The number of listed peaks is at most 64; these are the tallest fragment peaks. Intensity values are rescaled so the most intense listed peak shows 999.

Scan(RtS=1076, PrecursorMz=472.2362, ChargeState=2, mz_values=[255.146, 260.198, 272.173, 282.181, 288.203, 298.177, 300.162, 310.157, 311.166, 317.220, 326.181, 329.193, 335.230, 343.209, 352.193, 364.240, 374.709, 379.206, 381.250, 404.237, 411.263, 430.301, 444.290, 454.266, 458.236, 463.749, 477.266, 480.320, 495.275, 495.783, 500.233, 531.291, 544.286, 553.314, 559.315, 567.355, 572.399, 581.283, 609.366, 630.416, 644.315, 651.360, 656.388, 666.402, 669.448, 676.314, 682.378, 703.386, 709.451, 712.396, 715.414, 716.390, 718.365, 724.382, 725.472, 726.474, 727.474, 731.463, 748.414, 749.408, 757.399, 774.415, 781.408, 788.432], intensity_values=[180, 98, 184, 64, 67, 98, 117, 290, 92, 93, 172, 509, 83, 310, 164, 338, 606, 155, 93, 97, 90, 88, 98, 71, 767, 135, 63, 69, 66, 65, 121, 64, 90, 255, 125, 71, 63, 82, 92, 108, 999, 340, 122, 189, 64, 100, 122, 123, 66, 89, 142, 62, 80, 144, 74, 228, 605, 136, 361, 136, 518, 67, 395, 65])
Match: GELWEGPR (99%)
Chemical formula: C42H62N12O13 | Calculated monoisotopic mass: 942.4559 Da | Error: +2.0 ppm | Explained intensity: 29% | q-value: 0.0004 | Observed mass: 942.458 Da | Residues the ladder does not order: G1-E2, P7-R8
Fragment matches: {"y5": 644.315, "y4": 458.236, "y6": 757.399, "y3": 329.193, "y2": 272.173, "y2-NH3": 255.146, "y6++": 379.206}

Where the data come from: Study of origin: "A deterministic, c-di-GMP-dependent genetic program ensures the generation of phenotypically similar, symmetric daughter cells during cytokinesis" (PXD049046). Organism of origin: Myxococcus xanthus. Conditions of this sample: material: cells; treatment: biotin 100 µM and cephalexin 35 µg/ml; time: 4 h; medium: 1% CTT liquid medium; extract: streptavidin enrichment of biotinylated proteins, on-bead tryptic digest. Proteins were digested with trypsin. How were the spectra acquired? On Orbitrap Exploris 480, using HCD.